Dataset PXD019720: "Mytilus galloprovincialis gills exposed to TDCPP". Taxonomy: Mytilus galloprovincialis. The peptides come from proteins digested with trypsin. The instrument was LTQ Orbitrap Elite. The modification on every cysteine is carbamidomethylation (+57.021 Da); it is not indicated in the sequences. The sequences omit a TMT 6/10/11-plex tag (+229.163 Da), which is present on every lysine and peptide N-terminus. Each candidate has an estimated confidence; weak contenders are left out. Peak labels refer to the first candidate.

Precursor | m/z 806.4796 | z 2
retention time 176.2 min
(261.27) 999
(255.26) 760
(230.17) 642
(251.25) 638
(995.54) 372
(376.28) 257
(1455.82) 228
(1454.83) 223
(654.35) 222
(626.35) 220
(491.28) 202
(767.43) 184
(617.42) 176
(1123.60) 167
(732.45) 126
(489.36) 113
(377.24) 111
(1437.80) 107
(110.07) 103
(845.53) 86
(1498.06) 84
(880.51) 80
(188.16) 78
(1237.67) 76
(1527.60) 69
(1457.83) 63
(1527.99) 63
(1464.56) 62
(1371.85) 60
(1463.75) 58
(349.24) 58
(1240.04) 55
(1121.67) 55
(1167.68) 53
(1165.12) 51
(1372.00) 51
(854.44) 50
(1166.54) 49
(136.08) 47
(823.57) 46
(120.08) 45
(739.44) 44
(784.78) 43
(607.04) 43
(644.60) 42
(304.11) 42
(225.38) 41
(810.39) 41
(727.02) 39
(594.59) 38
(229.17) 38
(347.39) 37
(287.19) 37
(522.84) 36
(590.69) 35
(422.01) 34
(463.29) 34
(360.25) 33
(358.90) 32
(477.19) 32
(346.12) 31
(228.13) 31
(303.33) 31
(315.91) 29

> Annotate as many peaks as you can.
F immonium at 120.08; Y immonium at 136.08; intact tag at 230.17; a1 at 349.24; y1 at 376.28; b1 at 377.24; a2 at 463.29; y2 at 489.36; b2 at 491.28; y3 at 617.42; a3 at 626.35; b3 at 654.35; y4 at 732.45; a4 at 739.44; b4 at 767.43; y5 at 845.53; b5 at 880.51; b6 at 995.54; y7 at 1121.67; b7 at 1123.60

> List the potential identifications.
FNYLLDQIK
Conf.: firm

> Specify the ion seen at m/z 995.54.
Ion b6 is the peak at m/z 995.54: the first 6 residues (FNYLLD), charge 1+.